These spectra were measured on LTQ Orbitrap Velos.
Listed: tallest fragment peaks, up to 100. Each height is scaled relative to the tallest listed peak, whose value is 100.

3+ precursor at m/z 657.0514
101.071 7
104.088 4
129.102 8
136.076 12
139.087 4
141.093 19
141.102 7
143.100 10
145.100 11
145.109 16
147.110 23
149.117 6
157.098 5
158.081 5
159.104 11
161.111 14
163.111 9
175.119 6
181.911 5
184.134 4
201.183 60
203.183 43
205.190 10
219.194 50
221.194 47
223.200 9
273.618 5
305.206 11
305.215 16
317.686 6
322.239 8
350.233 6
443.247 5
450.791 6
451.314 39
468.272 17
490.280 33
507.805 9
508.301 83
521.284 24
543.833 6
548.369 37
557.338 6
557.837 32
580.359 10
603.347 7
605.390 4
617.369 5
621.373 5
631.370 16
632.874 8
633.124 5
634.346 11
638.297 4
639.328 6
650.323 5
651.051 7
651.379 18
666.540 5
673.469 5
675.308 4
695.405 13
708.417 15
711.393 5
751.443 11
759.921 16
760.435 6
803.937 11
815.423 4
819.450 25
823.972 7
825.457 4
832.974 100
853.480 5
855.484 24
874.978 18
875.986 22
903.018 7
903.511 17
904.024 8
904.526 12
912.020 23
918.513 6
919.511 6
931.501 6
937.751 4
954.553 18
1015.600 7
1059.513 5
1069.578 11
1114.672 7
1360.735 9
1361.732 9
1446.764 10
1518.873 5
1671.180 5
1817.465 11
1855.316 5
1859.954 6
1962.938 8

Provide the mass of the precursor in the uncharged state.
1968.132 Da, from (m/z − 1.00728) × 3.

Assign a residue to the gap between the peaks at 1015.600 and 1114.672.
Peak-to-peak difference 99.072; matches valine (V), residue mass 99.068.

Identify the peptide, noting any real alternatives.
(+304.21)-YK(+304.21)DVFQEK(+304.21)
Match confidence: very high

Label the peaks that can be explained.
101.071 (imm Q), 136.076 (imm Y), 305.215 (tag ion), 450.791 (b2++), 451.314 (y1), 468.272 (b1), 508.301 (b3++), 557.837 (b4++), 580.359 (y2), 631.370 (b5++), 651.051 (precursor-H2O+++), 651.379 (precursor-NH3+++), 695.405 (b6++), 708.417 (y3), 751.443 (y7++), 759.921 (b7++), 760.435 (b7++ isotope), 855.484 (y4), 954.553 (y5), 1015.600 (b3), 1069.578 (y6), 1114.672 (b4)

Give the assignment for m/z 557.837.
m/z 557.837 is labelled b4++, which refers to the first 4 residues (YKDV), charge 2+.

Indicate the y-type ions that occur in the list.
y1, y2, y3, y4, y5, y6 and y7.